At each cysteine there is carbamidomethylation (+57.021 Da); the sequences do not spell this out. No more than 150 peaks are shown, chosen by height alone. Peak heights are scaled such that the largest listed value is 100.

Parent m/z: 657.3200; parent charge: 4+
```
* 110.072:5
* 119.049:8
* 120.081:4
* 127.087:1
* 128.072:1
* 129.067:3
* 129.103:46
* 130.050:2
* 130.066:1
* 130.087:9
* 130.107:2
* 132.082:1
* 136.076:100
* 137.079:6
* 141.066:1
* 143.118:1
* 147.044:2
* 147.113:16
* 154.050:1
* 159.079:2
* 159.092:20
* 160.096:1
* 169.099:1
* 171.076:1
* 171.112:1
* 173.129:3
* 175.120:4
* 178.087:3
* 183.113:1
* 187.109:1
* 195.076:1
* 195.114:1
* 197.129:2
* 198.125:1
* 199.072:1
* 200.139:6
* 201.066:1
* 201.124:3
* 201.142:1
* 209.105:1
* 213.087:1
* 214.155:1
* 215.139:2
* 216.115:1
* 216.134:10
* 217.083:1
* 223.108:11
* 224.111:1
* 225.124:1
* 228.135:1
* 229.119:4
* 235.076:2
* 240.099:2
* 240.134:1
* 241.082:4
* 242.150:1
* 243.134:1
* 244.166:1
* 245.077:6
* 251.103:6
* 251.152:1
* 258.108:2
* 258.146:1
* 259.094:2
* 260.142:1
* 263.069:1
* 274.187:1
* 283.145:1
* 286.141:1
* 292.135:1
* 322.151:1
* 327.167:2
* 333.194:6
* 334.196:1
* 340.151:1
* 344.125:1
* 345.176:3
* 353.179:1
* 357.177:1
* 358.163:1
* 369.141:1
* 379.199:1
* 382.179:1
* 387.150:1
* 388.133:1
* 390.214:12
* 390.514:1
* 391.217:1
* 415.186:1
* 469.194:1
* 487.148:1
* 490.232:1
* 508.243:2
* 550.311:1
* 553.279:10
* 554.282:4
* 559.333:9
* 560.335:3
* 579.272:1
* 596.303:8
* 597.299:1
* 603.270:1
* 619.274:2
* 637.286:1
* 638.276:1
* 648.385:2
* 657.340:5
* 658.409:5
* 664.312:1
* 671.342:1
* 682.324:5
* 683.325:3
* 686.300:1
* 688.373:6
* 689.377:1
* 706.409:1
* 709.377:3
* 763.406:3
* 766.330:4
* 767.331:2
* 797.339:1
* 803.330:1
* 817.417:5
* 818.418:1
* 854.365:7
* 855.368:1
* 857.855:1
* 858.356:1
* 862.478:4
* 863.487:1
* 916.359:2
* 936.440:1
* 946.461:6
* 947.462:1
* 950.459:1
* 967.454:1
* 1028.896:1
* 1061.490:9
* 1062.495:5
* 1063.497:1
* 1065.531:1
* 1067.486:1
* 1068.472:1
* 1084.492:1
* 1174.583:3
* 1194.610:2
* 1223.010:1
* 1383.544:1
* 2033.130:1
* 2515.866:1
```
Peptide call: KMQAHIQDLEEQLDEEEGARQK isolated at M+1
Estimated confidence: fair, 80%
Next best: anything else (speculative, 20%)
Observed mass: 2625.251 Da (M+1 peak)
Fragment assignments: y1 147.113 | y5 559.333 | y6 688.373 | y7 817.417 | y8 946.461 | y9 1061.490 | y10 1174.583 | b2 260.142 | b5 596.303 | b6 709.377 | b9 1065.531 | b10 1194.610 | y1-H2O 129.103 | y1-NH3 130.087 | y2-NH3 258.146 | y6-NH3 671.342 | b5-NH3 579.272 | H immonium 110.072 | y5 iso1 560.335 | y6 iso1 689.377 | y7 iso1 818.418 | y8 iso1 947.462 | y9 iso1 1062.495 | y9 iso2 1063.497

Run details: The origin of the sample is Homo sapiens. Experimental condition: strain: HEK293T; material: cells; method: Q Exactive, data-dependent MS/MS. Enzyme: trypsin. Fragmentation by HCD.